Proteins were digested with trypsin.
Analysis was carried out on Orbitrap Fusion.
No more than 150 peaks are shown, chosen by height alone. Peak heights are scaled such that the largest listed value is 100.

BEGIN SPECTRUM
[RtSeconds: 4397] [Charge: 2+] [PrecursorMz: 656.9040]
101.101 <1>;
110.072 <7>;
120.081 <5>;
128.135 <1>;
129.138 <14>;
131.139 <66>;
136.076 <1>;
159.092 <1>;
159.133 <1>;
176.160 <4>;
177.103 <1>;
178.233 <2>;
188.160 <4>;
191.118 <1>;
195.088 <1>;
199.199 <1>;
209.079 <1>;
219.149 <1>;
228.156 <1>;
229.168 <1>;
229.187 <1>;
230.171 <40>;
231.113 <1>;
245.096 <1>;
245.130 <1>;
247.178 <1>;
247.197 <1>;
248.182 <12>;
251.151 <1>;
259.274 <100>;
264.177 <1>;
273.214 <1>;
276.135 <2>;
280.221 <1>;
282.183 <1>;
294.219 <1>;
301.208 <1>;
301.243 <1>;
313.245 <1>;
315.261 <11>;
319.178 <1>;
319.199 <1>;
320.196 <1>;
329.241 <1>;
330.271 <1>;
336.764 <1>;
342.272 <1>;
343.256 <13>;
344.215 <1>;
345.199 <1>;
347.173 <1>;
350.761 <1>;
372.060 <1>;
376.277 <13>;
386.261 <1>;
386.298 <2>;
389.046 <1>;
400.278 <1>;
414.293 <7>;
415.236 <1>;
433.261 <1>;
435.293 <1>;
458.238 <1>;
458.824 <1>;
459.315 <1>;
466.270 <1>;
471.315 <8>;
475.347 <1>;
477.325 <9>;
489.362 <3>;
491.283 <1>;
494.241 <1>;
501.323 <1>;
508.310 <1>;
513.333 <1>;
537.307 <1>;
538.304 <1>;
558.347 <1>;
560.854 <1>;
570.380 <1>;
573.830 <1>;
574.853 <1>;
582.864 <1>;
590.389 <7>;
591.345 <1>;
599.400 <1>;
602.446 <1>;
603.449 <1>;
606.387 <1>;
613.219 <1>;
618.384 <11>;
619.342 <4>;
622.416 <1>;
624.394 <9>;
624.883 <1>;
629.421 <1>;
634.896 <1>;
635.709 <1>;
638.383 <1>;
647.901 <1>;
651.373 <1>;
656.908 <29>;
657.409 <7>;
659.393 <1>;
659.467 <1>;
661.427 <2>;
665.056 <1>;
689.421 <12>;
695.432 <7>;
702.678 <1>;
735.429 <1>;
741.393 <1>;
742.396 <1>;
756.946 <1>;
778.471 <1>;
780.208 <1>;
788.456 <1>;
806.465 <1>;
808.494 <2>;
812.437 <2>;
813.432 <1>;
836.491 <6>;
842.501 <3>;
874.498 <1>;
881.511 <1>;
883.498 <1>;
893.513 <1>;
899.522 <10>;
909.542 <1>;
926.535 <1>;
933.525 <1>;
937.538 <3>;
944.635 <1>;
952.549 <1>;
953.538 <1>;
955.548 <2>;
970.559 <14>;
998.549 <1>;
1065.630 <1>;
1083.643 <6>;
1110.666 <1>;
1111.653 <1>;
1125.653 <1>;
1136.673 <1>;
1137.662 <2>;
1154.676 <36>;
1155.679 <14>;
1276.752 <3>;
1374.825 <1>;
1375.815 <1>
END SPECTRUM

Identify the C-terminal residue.
That is lysine (K).

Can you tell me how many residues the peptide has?
Residues: 8.

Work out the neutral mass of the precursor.
M = (m/z − 1.00728) × 2 = 1311.793 Da.

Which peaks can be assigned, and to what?
reporter ion 131.139 | whole tag 230.171 | parent^2 656.908 | y7 970.559 | reporter ion 129.138 | b1 343.256 | y1 376.277 | b5 689.421 | a1 315.261 | b4 618.384 | y6 899.522 | y3 624.394 | y2 477.325 | b3 471.315 | y4 695.432 | a4 590.389 | b2 414.293 | parent^2 13C 657.409 | b6 836.491 | imm F 120.081 | b7 937.538 | y5 842.501 | a5 661.427 | a6 808.494 | a2 386.298 | int. AGF 276.135 | int. AGFA 347.173 | a7 909.542 | y7-NH3 953.538 | parent-H2O^2 647.901 | y7-H2O 952.549 | y6-H2O 881.511 | y3-H2O 606.387 | y2-H2O 459.315 | reporter ion 128.135

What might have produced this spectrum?
* [TMT6plex]-LAGFAFTK[TMT6plex]	confident

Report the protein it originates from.
5-methyltetrahydropteroyltriglutamate--homocysteine methyltransferase (metE, P80877), residues 502 to 509.

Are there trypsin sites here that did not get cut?
The peptide contains none.